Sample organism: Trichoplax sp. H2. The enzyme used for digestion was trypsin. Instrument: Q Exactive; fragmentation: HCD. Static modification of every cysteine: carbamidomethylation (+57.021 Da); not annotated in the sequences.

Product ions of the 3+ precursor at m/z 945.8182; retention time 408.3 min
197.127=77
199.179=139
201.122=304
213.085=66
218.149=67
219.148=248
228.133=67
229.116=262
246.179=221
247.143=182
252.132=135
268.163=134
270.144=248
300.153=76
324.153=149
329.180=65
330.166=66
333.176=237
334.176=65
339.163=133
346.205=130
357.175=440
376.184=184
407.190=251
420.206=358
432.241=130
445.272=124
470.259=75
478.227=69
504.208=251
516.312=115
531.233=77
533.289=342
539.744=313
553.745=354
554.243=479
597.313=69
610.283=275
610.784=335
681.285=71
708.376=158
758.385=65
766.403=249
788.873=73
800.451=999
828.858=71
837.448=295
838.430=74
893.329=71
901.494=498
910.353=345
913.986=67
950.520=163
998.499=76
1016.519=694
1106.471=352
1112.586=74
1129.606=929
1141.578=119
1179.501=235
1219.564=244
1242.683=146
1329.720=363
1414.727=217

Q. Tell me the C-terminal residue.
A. Lysine, i.e. K.

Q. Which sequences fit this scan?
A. FVSAEM[Oxidation]DNPVISSLSIIDTPGILSGEK - near certain, 99%

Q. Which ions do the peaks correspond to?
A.
800.451,y8
1129.606,y11
1016.519,y10
901.494,y9
1329.720,y13
420.206,y4
1106.471,b10
910.353,b8
533.289,y5
201.122,internal-IS
229.116,internal-ID
219.148,a2
1219.564,b11
333.176,y3
247.143,b2
1242.683,y12
268.163,internal-PGI
197.127,internal-PV
998.499,y10-H2O
1112.586,y11-NH3
681.285,b6
893.329,b8-NH3
330.166,internal-IDT
334.176,b3

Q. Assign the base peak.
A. The peak at m/z 800.451 is the ion y8, which here means the last 8 residues (PGILSGEK), charge 1+.

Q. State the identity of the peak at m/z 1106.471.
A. What appears at m/z 1106.471 is b10, namely the first 10 residues (FVSAEMDNPV), charge 1+.

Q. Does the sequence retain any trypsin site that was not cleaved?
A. Zero missed sites.